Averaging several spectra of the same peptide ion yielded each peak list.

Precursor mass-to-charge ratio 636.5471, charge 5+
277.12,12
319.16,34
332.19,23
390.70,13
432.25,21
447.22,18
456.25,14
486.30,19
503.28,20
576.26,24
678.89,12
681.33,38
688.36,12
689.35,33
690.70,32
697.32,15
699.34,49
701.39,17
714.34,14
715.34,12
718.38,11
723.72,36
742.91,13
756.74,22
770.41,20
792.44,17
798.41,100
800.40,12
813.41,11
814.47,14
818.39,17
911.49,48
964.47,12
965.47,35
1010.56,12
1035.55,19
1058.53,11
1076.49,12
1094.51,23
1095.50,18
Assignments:
y_3 +GDK 319.16
y_4 +I 432.25
y_5 +A 503.28
y_7 +SQ 718.38
y_14++ 742.91
y_15++ +V 792.44
y_20++ 1035.55
y_20+++ 690.70
y_21+++ +V 723.72
y_22+++ +V 756.74
b_7 699.34
b_8 +V 798.41
b_9 +L 911.49
b_9++ 456.25
b_10 +V 1010.56
b_7-H2O 681.33
b_8-H2O++ 390.70
a_8 770.41
Plausible peptides:
  TPRGDATVLVVGADDKVETRPIVASQAIGDK | 90%
Modified residues: none
Molecular formula: C136H232N40O47
Intensity explained: 58%
Cleavages seen: 11 of 30
Protein: Multidrug efflux pump subunit AcrA (acrA, P0AE06)
Protein positions: 316-346

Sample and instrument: Taxonomy: Escherichia coli. The fragments were produced by HCD.